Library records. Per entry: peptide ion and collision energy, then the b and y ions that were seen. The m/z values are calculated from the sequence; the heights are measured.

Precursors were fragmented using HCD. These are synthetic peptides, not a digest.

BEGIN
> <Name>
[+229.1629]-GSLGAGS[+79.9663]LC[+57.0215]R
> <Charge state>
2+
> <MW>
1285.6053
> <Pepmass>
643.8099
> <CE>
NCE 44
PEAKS
175.119   100% "y1"
287.192   16% "b1"
335.150   13% "y2"
374.224   32% "b2"
448.234   8% "y3"
487.308   22% "b3"
544.329   46% "b4"
615.366   31% "b5"
672.388   13% "b6"
END

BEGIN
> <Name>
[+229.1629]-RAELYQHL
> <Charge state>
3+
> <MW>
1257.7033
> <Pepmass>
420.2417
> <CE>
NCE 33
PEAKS
132.102   5% "y1"
193.639   2% "b1++"
269.161   15% "y2"
293.679   11% "b3++"
350.221   11% "b4++"
386.271   1% "b1"
431.753   32% "b5++"
495.782   100% "b6++"
560.283   2% "y4"
564.312   6% "b7++"
586.351   2% "b3"
699.435   4% "b4"
862.498   11% "b5"
990.557   6% "b6"
END

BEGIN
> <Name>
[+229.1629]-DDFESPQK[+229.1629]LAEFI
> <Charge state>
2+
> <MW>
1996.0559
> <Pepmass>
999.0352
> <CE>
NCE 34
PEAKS
279.170   4% "y2"
345.197   18% "b1"
460.224   61% "b2"
607.292   11% "b3"
703.372   60% "b8++"
736.335   36% "b4"
759.914   60% "b9++"
795.432   54% "b10++"
823.367   27% "b5"
859.954   100% "b11++"
933.488   32% "b12++"
949.592   8% "y6"
1048.479   8% "b7"
1077.651   2% "y7"
1174.703   19% "y8"
1261.735   12% "y9"
1390.778   4% "y10"
1405.736   1% "b8"
1537.846   5% "y11"
1652.873   2% "y12"
END

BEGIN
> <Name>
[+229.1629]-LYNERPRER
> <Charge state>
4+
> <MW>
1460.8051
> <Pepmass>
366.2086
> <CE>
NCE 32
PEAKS
175.119   49% "y1"
238.477   100% "y5+++"
279.161   29% "y4++"
343.254   89% "b1"
357.212   29% "y5++"
373.860   6% "y8+++"
421.733   6% "y6++"
478.755   16% "y7++"
506.318   27% "b2"
560.286   20% "y8++"
620.361   32% "b3"
749.403   14% "b4"
END

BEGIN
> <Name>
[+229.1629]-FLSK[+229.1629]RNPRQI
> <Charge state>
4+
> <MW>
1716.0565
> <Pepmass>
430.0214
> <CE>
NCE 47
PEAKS
132.102   11% "y1"
260.160   3% "y2"
364.243   11% "b5+++"
377.239   100% "b1"
402.257   18% "b6+++"
409.921   4% "y8+++"
416.262   11% "y3"
434.608   8% "b7+++"
467.810   17% "b4++"
490.323   31% "b2"
513.314   31% "y4"
545.860   3% "b5++"
577.355   11% "b3"
627.357   11% "y5"
651.408   8% "b7++"
END

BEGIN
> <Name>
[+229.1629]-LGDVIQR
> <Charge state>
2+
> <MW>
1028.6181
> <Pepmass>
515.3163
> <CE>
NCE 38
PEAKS
175.119   94% "y1"
303.178   11% "y2"
343.254   18% "b1"
400.276   7% "b2"
416.262   6% "y3"
614.371   100% "b4"
630.357   4% "y5"
687.378   26% "y6"
727.455   43% "b5"
855.514   20% "b6"
END

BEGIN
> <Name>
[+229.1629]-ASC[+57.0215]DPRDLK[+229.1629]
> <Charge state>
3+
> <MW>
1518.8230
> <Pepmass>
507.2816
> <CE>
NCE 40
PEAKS
301.207   8% "b1"
376.276   9% "y1"
380.748   3% "y4++"
388.239   5% "b2"
429.274   100% "y5++"
489.360   10% "y2"
548.270   6% "b3"
604.387   13% "y3"
663.297   53% "b4"
END

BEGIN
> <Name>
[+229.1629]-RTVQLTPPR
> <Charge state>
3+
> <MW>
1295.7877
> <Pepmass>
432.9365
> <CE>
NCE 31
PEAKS
175.119   33% "y1"
185.116   5% "y3++"
193.639   5% "b1++"
244.163   10% "b2++"
272.172   14% "y2"
357.727   43% "b4++"
369.224   71% "y3"
414.269   33% "b5++"
464.793   100% "b6++"
470.272   67% "y4"
513.319   10% "b7++"
561.845   10% "b8++"
583.356   43% "y5"
586.387   14% "b3"
711.415   19% "y6"
714.446   10% "b4"
810.483   19% "y7"
911.531   10% "y8"
928.578   10% "b6"
END

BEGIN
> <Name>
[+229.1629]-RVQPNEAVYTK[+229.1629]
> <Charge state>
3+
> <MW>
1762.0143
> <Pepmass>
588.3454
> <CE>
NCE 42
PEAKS
193.639   9% "b1++"
243.174   2% "b2++"
307.203   16% "b3++"
320.697   1% "y3++"
355.729   8% "b4++"
376.276   60% "y1"
386.271   11% "b1"
412.751   40% "b5++"
477.272   100% "b6++"
477.323   56% "y2"
485.340   11% "b2"
512.790   74% "b7++"
562.325   21% "b8++"
613.398   11% "b3"
640.387   79% "y3"
643.856   3% "b9++"
710.451   1% "b4"
739.455   23% "y4"
810.492   11% "y5"
824.494   6% "b5"
939.535   3% "y6"
953.537   15% "b6"
1024.574   12% "b7"
1123.642   4% "b8"
1150.631   1% "y8"
1286.705   1% "b9"
END

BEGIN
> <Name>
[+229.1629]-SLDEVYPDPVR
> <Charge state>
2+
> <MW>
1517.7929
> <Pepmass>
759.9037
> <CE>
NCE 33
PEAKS
175.119   16% "y1"
317.202   5% "b1"
371.240   100% "y3"
430.286   4% "b2"
545.313   17% "b3"
583.320   2% "y5"
674.356   16% "b4"
746.383   2% "y6"
773.424   19% "b5"
845.452   2% "y7"
936.488   16% "b6"
974.494   6% "y8"
1089.521   2% "y9"
1148.567   33% "b8"
1202.605   2% "y10"
END

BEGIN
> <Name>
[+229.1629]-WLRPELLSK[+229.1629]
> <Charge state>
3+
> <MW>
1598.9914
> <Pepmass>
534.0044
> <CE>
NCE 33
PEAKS
343.221   100% "b3++"
456.269   100% "b5++"
463.308   100% "y2"
576.392   50% "y3"
END

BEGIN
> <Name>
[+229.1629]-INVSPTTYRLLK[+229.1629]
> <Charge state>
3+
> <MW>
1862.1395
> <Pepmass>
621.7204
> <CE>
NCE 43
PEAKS
343.254   62% "b1"
376.276   100% "y1"
379.776   3% "y4++"
457.297   100% "b2"
461.308   8% "y5++"
489.360   74% "y2"
511.832   2% "y6++"
556.366   64% "b3"
602.444   50% "y3"
610.882   20% "y8++"
631.359   14% "b9++"
643.398   89% "b4"
654.398   17% "y9++"
687.901   3% "b10++"
703.932   9% "y10++"
744.443   5% "b11++"
760.954   23% "y11++"
841.498   12% "b6"
921.608   3% "y5"
942.546   8% "b7"
1105.609   3% "b8"
1220.756   17% "y8"
1307.788   15% "y9"
1406.857   5% "y10"
1520.900   4% "y11"
END

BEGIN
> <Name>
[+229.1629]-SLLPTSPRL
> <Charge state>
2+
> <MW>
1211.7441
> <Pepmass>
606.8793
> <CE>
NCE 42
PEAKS
132.102   2% "y1"
288.203   2% "y2"
317.202   55% "b1"
385.256   17% "y3"
430.286   79% "b2"
472.288   6% "y4"
541.332   10% "b8++"
543.370   100% "b3"
573.336   2% "y5"
640.423   3% "b4"
670.388   32% "y6"
741.471   11% "b5"
783.472   12% "y7"
828.503   9% "b6"
896.556   8% "y8"
END